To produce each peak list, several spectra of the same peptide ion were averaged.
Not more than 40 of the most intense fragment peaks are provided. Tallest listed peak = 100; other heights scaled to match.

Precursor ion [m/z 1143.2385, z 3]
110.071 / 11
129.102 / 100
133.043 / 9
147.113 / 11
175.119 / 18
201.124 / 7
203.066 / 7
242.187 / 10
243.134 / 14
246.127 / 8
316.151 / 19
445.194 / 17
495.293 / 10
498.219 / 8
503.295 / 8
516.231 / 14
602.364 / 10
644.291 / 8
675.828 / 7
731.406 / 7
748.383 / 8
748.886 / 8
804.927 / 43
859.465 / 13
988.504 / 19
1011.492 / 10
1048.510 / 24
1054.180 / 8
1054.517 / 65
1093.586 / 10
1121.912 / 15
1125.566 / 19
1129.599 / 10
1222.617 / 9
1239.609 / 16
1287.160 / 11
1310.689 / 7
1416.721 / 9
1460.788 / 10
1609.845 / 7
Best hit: SDLEAQM[+15.9949]ESLKEELLSLKQNHEQEVNTLR (0.99)
Modifications: oxidation on M7; Formula: C143H239N41O54S; Cleavages seen: 15 of 28; Organism: Homo sapiens; Stretches of unproven order: S1-D2, M7-S16, K18-Q19, N26-L28
Labelled peaks:
175.119 → y1
503.295 → y4
602.364 → y5
731.406 → y6
859.465 → y7
988.504 → y8
1125.566 → y9
1239.609 → y10
748.383 → y12++
804.927 → y13++
203.066 → b2
316.151 → b3
445.194 → b4
516.231 → b5
644.291 → b6
675.828 → y11-NH3++
1310.689 → y22-NH3++
498.219 → b5-H2O
1121.912 → p-CH4SO+++
201.124 → internal SL
242.187 → internal LK
243.134 → internal LE
110.071 → immonium H
748.886 → y12++ 13C

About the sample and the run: Taxon: Homo sapiens. Peptide fragmentation: HCD.